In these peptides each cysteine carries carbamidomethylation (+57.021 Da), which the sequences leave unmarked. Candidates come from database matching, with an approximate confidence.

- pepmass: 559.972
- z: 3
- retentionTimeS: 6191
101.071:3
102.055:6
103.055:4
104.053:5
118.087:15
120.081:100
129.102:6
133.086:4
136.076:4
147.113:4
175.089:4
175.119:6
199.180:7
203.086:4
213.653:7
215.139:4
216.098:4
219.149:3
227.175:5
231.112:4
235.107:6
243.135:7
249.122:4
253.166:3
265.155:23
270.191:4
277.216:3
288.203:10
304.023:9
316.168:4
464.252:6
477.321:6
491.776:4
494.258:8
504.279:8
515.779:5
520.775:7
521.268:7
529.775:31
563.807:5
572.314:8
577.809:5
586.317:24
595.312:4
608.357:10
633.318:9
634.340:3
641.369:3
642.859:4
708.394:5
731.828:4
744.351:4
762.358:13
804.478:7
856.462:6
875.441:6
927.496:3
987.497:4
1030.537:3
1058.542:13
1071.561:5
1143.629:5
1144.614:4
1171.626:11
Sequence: LRKGDASQMAIIEFV
Match confidence: 99%
Formula: C74H124N20O22S; Theoretical neutral mass: 1676.8920 Da; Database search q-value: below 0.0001; Precursor neutral mass: 1676.894 Da
Ion assignments: imm(Q) at 101.07 | imm(E) at 102.06 | imm(M) at 104.05 | y1 at 118.09 | imm(F) at 120.08 | int(MA-CO) at 175.09 | int(MA) at 203.09 | int(IE-CO) at 215.14 | int(SQ) at 216.10 | int(IE) at 243.14 | b2-NH3 at 253.17 | y2 at 265.16 | b2 at 270.19 | int(MAI) at 316.17 | b9^2 at 494.26 | b10-H2O^2 at 520.78 | b10^2 at 529.78 | b11-NH3^2 at 577.81 | b11^2 at 586.32 | b12-NH3^2 at 634.34 | b6 at 641.37 | b12^2 at 642.86 | b8 at 856.46 | b9 at 987.50 | b10 at 1058.54 | a11 at 1143.63 | b11 at 1171.63
Further peaks fit a co-eluting peptide: IILHMPVIEESELR, charge 3, m/z 560.31; its peaks: y1 at 175.12 | b2 at 227.18 | y2 at 288.20 | b4 at 477.32 | y4 at 504.28 | b5 at 608.36 | y5 at 633.32 | y6 at 762.36 | b7 at 804.48 | y7 at 875.44 | y9 at 1071.56

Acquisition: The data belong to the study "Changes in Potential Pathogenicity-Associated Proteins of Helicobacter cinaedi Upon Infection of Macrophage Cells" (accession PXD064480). organism=Helicobacter cinaedi CCUG 18818 = ATCC BAA-847. Conditions of this sample: strain: ATCC BAA-847. Proteins were cut into peptides with trypsin. Acquisition instrument: Q Exactive HF.